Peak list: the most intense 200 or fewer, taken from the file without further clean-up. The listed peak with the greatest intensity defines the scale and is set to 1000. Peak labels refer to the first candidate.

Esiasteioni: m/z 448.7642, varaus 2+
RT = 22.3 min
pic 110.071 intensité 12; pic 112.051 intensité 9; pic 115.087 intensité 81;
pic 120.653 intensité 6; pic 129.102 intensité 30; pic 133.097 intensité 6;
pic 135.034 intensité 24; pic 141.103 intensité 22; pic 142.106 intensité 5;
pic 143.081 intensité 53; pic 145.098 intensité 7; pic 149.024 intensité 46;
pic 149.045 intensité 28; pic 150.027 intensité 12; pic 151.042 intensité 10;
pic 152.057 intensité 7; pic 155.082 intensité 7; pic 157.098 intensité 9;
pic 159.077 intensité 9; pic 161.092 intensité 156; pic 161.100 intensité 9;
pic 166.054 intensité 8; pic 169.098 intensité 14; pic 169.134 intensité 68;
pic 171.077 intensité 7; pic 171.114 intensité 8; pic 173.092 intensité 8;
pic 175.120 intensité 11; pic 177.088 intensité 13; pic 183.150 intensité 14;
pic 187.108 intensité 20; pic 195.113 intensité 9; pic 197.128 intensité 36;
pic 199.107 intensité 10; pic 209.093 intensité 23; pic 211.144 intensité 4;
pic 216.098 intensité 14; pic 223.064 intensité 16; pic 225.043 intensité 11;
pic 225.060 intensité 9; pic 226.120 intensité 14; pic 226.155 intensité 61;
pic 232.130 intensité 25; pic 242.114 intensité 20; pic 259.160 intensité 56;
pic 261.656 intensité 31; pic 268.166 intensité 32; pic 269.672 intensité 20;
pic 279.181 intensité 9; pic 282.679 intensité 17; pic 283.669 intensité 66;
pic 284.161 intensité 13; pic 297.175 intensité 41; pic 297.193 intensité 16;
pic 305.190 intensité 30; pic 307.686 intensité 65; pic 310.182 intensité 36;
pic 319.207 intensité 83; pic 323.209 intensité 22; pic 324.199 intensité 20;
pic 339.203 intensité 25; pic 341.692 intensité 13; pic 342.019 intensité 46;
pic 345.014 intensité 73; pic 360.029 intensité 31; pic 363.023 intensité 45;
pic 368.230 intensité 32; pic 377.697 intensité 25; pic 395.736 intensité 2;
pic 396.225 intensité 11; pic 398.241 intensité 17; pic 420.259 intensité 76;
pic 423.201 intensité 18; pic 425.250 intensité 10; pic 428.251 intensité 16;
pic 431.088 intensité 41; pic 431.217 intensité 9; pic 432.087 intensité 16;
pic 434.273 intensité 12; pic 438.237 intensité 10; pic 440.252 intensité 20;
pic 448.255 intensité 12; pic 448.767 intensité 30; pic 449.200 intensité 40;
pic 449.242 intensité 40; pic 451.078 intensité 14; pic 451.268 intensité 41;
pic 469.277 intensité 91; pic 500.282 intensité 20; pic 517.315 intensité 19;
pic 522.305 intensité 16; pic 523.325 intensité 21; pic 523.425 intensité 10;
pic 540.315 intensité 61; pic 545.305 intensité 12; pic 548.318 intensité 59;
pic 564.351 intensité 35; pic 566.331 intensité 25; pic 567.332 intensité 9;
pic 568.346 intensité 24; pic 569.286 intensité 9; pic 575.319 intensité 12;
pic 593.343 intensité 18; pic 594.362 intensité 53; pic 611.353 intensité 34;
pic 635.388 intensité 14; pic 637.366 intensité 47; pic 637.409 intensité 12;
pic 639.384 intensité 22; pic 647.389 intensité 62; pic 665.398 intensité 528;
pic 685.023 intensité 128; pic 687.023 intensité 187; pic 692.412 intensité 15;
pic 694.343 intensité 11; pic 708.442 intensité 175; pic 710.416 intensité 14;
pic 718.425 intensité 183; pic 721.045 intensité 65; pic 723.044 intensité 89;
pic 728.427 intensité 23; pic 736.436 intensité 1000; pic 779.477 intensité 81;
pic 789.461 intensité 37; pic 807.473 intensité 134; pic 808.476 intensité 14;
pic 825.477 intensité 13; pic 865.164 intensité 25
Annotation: y2 +AA = 161.092, y3 +A = 232.130, y5 +PV = 428.251, y8 +KAT = 728.427, y9 +P = 825.477, b2 +AP = 169.098, b3 +K = 297.193, b4 +A = 368.230, b5 +T = 469.277, b6 +P = 566.331, b6 2+ = 283.669, b7 +V = 665.398, b8 +A = 736.436, b9 +A = 807.473, y2-H2O = 143.081, y8-H2O = 710.416, b3-H2O = 279.181, b5-H2O = 451.268, b6-H2O = 548.318, b7-H2O = 647.389, b7-H2O 2+ = 324.199, b8-H2O = 718.425, b9-H2O = 789.461, a2 = 141.103, a8 = 708.442, a9 = 779.477, parent-NH3 2+ = 440.252, parent 2+ = 448.767, int(AT-CO) = 145.098, int(AT-H2O) = 155.082, int(PV-CO) = 169.134, int(VA) = 171.114, int(AT) = 173.092, int(PV) = 197.128, int(TP) = 199.107, int(PK) = 226.155, int(PVA) = 268.166, int(PVAA) = 339.203, int(PKAT) = 398.241, int(PKATPV) = 594.362, a2 M+1 = 142.106, b6 M+1 = 567.332, b9 M+1 = 808.476
Best match: APKATPVAAA
Estimated probability: 0.99
Alternative assignments: none close
Modified residues: none | Chemical formula: C40H69N11O12 | Error: +1.3 ppm | Matched intensity: 58% | Bond coverage: 9 of 9 | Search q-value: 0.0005 | Source protein: Microtubule-associated protein 1S (MAP1S, Q66K74) | Residues: 875-884 | Protein's organism: Homo sapiens | Neutral mass: 895.514 Da | Residues whose order the peaks leave open: none

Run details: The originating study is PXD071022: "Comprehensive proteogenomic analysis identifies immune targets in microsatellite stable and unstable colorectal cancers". The sample was sourced from Homo sapiens. Sample details: material: primary tumor tissue (colon); clinical group: colorectal adenocarcinoma; extract: HLA class I peptides (W6/32 immunoprecipitation). A protease was not used on the sample before the peptides were measured. Recorded on Orbitrap Ascend.